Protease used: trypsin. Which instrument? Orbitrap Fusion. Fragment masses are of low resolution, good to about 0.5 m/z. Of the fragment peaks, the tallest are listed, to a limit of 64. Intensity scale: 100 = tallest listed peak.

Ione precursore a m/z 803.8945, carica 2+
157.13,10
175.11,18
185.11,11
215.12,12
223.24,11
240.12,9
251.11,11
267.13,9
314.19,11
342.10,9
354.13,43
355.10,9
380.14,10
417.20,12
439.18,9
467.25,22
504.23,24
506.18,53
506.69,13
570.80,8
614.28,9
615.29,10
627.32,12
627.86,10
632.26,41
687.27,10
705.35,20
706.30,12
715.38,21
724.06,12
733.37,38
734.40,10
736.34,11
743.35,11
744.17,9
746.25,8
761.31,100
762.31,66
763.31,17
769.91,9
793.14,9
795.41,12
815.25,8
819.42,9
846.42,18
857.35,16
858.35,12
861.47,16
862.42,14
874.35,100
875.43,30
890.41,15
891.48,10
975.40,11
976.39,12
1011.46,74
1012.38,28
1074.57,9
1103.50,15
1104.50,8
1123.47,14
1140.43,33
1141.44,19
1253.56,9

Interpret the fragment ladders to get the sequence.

A neutral mass of 1605.774 Da follows from the precursor at m/z 803.8945 with charge 2+.

y series, read from the C-terminus, beginning at water plus a proton (19.018):
y1 175.11: +156.09 = R
y3 417.20: +242.09 = a gap (could be E + L/I, or K/Q + N, in either order)
y4 504.23: +87.03 = S
y5 632.26: +128.03 = K/Q
y6 761.31: +129.05 = E
y7 874.35: +113.04 = L/I
y8 1011.46: +137.11 = H
y9 1140.43: +128.97 = E
y10 1253.56: +113.13 = L/I
From the final y ion to the whole peptide (MH+): 353.22 = a gap of unknown composition

Beginning at a proton (1.007), read the b ions from the N-terminus:
b? 354.13: +353.12 = a gap of unknown composition
b? 467.25: +113.12 = L/I
b? 733.37: +266.12 = a gap (could be E + H, in either order)
b? 846.42: +113.05 = L/I
b? 975.40: +128.98 = E
b? 1103.50: +128.10 = K/Q

From these steps alone: [353.12]LEHLE(K/Q)S[242.09]R. Any L could be I.

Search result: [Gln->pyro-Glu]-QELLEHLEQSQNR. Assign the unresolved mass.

[Gln->pyro-Glu]-QEL accounts for the 353.12 gap (calc. 353.159).
QN accounts for the 242.09 gap (calc. 242.102).
Calculated mass 1605.775 Da; observed 1605.774 Da.

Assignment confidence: 99%
Assignments: y1 (175.11); y3 (417.20); y4 (504.23); y5 (632.26); y6 (761.31); y7 (874.35); y8 (1011.46); y8^2+ (506.18); y9 (1140.43); y9^2+ (570.80); y10 (1253.56); y10^2+ (627.32); b3 (354.13); b4 (467.25); b6 (733.37); b7 (846.42); b8 (975.40); b9 (1103.50); y1-H2O (157.13); y5-H2O (614.28); y5-NH3 (615.29); y6-H2O (743.35); y7-NH3 (857.35); y9-NH3 (1123.47); b6-H2O (715.38); a4 (439.18); a6 (705.35); b3 isotope (355.10); b6 isotope (734.40); y7 isotope (875.43); y8 isotope (1012.38); b9 isotope (1104.50); y9 isotope (1141.44)